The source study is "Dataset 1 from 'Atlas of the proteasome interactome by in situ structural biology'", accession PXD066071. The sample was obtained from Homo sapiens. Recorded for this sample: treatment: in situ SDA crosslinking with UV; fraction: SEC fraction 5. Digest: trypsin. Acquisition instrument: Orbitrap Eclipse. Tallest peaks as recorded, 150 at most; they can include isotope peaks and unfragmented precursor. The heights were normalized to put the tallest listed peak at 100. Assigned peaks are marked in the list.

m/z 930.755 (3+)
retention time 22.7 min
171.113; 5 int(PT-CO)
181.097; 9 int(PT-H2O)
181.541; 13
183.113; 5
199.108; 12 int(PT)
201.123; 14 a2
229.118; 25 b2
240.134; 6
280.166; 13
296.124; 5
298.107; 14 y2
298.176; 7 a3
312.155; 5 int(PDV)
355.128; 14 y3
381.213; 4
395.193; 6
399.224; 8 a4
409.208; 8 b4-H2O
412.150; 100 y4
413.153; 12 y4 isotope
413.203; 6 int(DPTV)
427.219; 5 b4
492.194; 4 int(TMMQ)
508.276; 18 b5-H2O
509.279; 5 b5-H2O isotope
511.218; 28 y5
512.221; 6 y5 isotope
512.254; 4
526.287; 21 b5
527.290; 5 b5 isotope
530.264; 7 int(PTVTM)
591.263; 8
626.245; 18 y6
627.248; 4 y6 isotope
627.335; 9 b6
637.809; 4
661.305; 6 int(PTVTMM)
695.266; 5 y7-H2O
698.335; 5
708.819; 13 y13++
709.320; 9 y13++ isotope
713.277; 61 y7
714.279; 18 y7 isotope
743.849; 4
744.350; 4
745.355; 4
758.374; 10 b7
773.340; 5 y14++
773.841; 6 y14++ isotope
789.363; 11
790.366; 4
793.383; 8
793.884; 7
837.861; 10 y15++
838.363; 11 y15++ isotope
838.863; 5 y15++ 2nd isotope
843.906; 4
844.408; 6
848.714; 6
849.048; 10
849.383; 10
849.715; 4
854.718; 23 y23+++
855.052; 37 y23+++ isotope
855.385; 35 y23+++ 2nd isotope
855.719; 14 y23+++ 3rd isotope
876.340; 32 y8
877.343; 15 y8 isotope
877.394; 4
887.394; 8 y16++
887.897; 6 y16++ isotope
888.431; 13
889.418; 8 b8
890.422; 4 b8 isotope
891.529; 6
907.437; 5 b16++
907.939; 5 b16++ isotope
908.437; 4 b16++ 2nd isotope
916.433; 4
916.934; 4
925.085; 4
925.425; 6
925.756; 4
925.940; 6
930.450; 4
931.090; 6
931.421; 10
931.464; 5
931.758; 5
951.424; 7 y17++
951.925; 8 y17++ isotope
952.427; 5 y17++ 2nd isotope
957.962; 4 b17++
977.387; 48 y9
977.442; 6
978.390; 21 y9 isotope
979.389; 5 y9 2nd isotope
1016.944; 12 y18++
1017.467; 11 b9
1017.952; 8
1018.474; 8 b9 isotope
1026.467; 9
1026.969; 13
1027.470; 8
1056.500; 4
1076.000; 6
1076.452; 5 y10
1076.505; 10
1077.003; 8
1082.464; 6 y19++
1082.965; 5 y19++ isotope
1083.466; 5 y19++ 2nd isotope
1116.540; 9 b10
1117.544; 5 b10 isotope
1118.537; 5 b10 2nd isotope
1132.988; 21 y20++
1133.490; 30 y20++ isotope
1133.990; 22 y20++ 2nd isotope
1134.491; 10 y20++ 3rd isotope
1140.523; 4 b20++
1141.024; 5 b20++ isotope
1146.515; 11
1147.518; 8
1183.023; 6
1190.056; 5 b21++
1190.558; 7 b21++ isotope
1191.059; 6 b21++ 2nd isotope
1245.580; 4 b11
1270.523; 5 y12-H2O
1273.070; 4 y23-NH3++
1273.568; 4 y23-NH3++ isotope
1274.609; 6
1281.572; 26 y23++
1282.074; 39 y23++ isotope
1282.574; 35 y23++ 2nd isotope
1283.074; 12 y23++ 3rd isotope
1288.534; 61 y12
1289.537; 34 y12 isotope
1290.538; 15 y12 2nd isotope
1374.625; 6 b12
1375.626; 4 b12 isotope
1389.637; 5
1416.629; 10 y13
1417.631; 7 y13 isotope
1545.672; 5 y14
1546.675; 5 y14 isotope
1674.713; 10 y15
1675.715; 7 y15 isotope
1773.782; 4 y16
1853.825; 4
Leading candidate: IDPTVTMMQVEEKPDVTYSDVGGC[+47.9847]K (confidence 0.90)
Formula: C116H188N28O45S3
Monoisotopic mass: 2789.2445 Da
Protein match: 26S proteasome regulatory subunit 7 (PSMC2, P35998)
Location: 157-181
Order not fixed by the main ion series: I1-D2, P3-T4, P14-D15, C24-K25